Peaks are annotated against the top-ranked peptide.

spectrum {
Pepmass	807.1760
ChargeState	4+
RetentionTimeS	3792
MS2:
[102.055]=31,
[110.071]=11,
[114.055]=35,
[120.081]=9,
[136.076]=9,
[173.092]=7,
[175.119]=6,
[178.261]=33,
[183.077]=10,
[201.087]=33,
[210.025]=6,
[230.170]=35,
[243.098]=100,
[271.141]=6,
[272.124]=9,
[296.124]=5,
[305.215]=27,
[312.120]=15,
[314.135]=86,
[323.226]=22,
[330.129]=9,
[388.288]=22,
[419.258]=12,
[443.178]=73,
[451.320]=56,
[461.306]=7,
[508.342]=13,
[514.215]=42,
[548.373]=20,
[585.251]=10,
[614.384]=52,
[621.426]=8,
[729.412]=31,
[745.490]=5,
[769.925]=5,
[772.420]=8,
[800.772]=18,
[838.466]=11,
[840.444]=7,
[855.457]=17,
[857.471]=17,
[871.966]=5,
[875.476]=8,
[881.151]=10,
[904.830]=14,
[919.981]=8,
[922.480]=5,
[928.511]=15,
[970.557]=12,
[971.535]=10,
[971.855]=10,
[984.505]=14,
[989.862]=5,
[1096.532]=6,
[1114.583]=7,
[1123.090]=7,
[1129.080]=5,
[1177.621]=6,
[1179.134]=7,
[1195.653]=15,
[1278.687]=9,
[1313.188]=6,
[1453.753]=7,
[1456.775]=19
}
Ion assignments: 102.055: immonium E; 110.071: immonium H; 114.055: b1+; 120.081: immonium F; 136.076: immonium Y; 173.092: internal-EA-CO; 183.077: internal-EA-H2O; 201.087: internal-EA; 243.098: b2+; 271.141: internal-AAQ; 272.124: internal-AEA; 296.124: b3-H2O+; 305.215: intact tag; 312.120: internal-EAE-H2O; 314.135: b3+; 330.129: internal-EAE; 443.178: b4+; 451.320: y1+; 514.215: b5+; 585.251: b6+; 614.384: y2+; 729.412: y3+; 745.490: internal-AQLK(+304.21); 769.925: y9++; 800.772: y14+++; 838.466: y15+++; 840.444: y4-NH3+; 855.457: y11++; 857.471: y4+; 881.151: y16+++; 904.830: y17+++; 919.981: y12++; 922.480: b14++; 928.511: y18+++; 970.557: y5+; 984.505: y13++; 1456.775: y19++
Best match: (+42.01)-AEAEAAQLK(+304.21)EEGNRHFQLQDYK(+304.21)
Certainty: confident
Mods: acetylation on the N-terminus, a TMTpro tag on K9 and a TMTpro tag on K22; Precursor mass error: +1.2 ppm; Organism: Mus musculus; Measured neutral mass: 3224.675 Da; Order not fixed by the main ion series: G12-N13, H15-Q17

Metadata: Sample organism: Mus musculus. Sample conditions: material: heart. Digested with trypsin. Acquisition: HCD on Orbitrap Fusion Lumos.